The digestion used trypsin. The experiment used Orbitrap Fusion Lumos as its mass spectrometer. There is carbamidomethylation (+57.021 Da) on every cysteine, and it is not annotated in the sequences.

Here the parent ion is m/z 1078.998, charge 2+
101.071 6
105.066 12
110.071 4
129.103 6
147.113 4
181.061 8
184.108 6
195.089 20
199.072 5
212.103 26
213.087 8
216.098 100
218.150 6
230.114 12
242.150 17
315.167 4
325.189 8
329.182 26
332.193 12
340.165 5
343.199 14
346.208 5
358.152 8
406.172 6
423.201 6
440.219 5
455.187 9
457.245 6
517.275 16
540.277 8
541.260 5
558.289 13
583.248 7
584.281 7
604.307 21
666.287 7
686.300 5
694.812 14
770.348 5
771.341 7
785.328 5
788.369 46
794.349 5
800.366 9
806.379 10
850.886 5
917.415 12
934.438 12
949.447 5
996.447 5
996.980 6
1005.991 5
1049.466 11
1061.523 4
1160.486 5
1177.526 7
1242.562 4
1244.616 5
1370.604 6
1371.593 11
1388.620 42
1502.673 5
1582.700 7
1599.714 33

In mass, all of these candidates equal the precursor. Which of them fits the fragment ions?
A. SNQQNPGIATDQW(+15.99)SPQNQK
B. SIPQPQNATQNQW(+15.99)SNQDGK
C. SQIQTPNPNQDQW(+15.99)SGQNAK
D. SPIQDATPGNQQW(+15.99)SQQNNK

(C)
Matched b and y ions per candidate: 2 for A, 1 for B, 19 for C and 2 for D.

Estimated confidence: good
Assigned peaks:
ion	m/z
y1	147.113
y2	218.150
y3	332.193
y5	517.275
y6	604.307
y7	806.379
y8	934.438
y9	1049.466
y10	1177.526
y12	1388.620
y12++	694.812
y13	1502.673
y14	1599.714
y14++	800.366
y15++	850.886
b2	216.098
b3	329.182
b4	457.245
b5	558.289
y1-H2O	129.103
y3-NH3	315.167
y7-H2O	788.369
y8-NH3	917.415
y12-H2O	1370.604
y12-NH3	1371.593
y12-NH3++	686.300
y14-NH3	1582.700
b2-NH3	199.072
b4-NH3	440.219
b5-H2O	540.277
b5-NH3	541.260
int(PN-CO)	184.108
int(PN)	212.103
int(QT)	230.114
int(QI)	242.150
int(IQT-H2O)	325.189
int(IQT)	343.199
int(PNPN)	423.201
int(PNQD)	455.187
int(PNQDQ)	583.248
int(PNPNQD)	666.287
int(PNQDQW(+15.99))	785.328
imm Q	101.071